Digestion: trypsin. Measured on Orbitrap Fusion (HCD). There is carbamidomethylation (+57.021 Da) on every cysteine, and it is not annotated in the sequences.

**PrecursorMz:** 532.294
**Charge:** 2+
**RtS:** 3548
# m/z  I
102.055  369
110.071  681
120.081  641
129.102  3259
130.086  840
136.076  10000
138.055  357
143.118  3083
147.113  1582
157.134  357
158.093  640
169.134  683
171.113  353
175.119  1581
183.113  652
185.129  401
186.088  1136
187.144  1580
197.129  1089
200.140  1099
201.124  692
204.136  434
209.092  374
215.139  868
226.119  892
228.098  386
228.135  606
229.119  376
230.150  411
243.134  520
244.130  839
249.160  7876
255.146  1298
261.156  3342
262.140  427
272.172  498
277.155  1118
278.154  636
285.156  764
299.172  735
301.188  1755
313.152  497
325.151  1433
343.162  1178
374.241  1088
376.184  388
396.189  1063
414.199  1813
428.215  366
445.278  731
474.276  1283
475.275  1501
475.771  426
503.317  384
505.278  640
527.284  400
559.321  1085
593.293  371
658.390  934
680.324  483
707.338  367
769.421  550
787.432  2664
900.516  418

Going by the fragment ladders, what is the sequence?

The precursor at m/z 532.294 with charge 2+ has a neutral mass of 1062.573 Da.

y series | from C-terminus | start H2O + H+ (19.018):
y1 147.113: +128.095 = K
y2 261.156: +114.043 = N
y3 374.241: +113.085 = L/I
y4 445.278: +71.037 = A
y5 559.321: +114.043 = N
y6 658.390: +99.069 = V
y7 787.432: +129.042 = E
y8 900.516: +113.084 = L/I
How far from the last y ion to MH+? 163.06 = Y

The peptide assignment is YIEVNALNK, for which the calculated mass is 1062.571 Da. The masses do not tell L from I, so that choice is not read from the ladders.

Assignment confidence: 99%
Annotation:
| m/z | ion |
|---|---|
| 147.113 | y1 |
| 261.156 | y2 |
| 374.241 | y3 |
| 445.278 | y4 |
| 559.321 | y5 |
| 658.390 | y6 |
| 787.432 | y7 |
| 900.516 | y8 |
| 277.155 | b2 |
| 129.102 | y1-H2O |
| 130.086 | y1-NH3 |
| 244.130 | y2-NH3 |
| 769.421 | y7-H2O |
| 249.160 | a2 |
| 157.134 | int(AL-CO) |
| 158.093 | int(NA-CO) |
| 185.129 | int(AL) |
| 186.088 | int(NA) |
| 200.140 | int(LN-CO) |
| 201.124 | int(EV-CO) |
| 215.139 | int(IE-CO) |
| 228.135 | int(LN) |
| 229.119 | int(EV) |
| 243.134 | int(IE) |
| 285.156 | int(VNA) |
| 299.172 | int(NAL) |
| 325.151 | int(EVN-H2O) |
| 343.162 | int(EVN) |
| 414.199 | int(EVNA) |
| 102.055 | imm E |
| 136.076 | imm Y |